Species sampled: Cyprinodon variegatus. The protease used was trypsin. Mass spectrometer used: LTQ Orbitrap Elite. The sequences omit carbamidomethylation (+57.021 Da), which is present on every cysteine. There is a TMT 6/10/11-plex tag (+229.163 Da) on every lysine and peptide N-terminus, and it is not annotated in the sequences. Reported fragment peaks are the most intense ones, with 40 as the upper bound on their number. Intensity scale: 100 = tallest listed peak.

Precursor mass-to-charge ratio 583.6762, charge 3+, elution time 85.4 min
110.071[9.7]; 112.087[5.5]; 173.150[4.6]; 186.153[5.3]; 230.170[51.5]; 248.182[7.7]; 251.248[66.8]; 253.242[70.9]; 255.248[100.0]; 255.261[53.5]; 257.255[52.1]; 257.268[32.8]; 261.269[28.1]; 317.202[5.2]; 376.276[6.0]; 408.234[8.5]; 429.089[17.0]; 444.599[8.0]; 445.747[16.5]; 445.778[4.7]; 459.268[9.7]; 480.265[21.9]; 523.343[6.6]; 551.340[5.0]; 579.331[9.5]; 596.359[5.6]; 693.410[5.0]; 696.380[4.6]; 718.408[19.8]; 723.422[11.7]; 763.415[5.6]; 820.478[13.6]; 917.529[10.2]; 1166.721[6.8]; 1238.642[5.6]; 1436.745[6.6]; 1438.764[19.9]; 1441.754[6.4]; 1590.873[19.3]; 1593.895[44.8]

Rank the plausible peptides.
{"SYVRPPPAEFK": 0.99}

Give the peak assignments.
112.087 -> imm(R-17) | 230.170 -> intact tag | 317.202 -> b1 | 376.276 -> y1 | 408.234 -> b5-17(2+) | 459.268 -> y6(2+) | 480.265 -> b2 | 523.343 -> y2 | 551.340 -> a3 | 579.331 -> b3 | 718.408 -> b4-17 | 723.422 -> y4 | 820.478 -> y5 | 917.529 -> y6

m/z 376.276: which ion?
Peak at m/z 376.276, assigned y1: the last residue (K), charge 1+.